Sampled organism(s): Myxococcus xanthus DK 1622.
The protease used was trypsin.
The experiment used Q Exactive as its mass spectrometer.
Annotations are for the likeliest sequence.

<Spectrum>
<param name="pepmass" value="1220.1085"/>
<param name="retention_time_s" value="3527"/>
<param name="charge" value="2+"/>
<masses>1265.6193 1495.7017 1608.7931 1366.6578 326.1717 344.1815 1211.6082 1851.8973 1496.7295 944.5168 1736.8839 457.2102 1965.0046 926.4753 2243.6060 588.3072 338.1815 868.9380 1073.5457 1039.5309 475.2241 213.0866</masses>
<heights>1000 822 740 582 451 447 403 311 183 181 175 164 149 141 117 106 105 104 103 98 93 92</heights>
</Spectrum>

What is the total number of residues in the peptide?
The peptide is 20 residues long.

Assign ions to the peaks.
338.1815 (y2), 1039.5309 (y8), 1265.6193 (y10), 1366.6578 (y11), 1495.7017 (y12), 1608.7931 (y13), 1736.8839 (y14), 868.9380 (y14 2+), 1851.8973 (y15), 926.4753 (y15 2+), 1965.0046 (y16), 344.1815 (b3), 475.2241 (b4), 588.3072 (b5), 944.5168 (b8), 1073.5457 (b9), 213.0866 (b2-H2O), 326.1717 (b3-H2O), 457.2102 (b4-H2O), 1211.6082 (prec-NH3 2+)

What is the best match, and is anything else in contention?
ETLMLDKLETPEQSIMEIYR (99%)

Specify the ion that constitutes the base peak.
The ion at m/z 1265.6193 is y10, corresponding to the last 10 residues (PEQSIMEIYR), charge 1+.

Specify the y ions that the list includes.
y2, y8, y10, y11, y12, y13, y14, y15 and y16.

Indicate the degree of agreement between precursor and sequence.
The calculated value is m/z 1220.1109, and the resulting error is -2.0 ppm.